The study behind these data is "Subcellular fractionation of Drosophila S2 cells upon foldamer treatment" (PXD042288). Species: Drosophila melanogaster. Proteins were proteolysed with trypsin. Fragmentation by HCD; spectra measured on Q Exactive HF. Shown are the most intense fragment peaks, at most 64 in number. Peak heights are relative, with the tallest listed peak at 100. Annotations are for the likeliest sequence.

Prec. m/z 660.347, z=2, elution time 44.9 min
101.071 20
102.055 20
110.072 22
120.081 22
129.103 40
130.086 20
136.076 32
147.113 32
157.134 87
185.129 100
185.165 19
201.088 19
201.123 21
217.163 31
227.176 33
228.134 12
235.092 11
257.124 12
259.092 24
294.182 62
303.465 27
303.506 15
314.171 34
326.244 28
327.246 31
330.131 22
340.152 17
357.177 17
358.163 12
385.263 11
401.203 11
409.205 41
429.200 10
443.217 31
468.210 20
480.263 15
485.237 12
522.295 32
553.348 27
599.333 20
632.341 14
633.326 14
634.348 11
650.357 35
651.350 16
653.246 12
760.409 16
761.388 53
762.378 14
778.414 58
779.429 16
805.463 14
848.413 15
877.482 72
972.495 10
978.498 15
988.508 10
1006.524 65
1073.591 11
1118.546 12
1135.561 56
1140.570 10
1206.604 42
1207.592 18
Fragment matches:
147.113: y1+
294.182: y2+
409.205: y3+
522.295: y4+
650.357: y5+
778.414: y6+
877.482: y7+
1006.524: y8+
1135.561: y9+
1206.604: y10+
185.129: b2+
314.171: b3+
443.217: b4+
129.103: y1-H2O+
130.086: y1-NH3+
632.341: y5-H2O+
633.326: y5-NH3+
760.409: y6-H2O+
761.388: y6-NH3+
988.508: y8-H2O+
1118.546: y9-NH3+
157.134: a2+
651.350: precursor-H2O++
201.088: internal AE
228.134: internal VQ
257.124: internal QQ
259.092: internal EE
330.131: internal AEE
340.152: internal EEV-H2O
357.177: internal EVQ
358.163: internal EEV
429.200: internal AEEV
485.237: internal EVQQ
101.071: imm. Q
102.055: imm. E
120.081: imm. F
Best match: LAEEVQQIDFK [0.99]
Matched intensity: 69%; Bonds covered: 10 of 10; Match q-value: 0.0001; Protein: Serine protease inhibitor 88Ea (Spn88Ea, Q9VFC2); Protein's organism: Drosophila melanogaster; Observed mass: 1318.679 Da; Order not shown by the fragments: none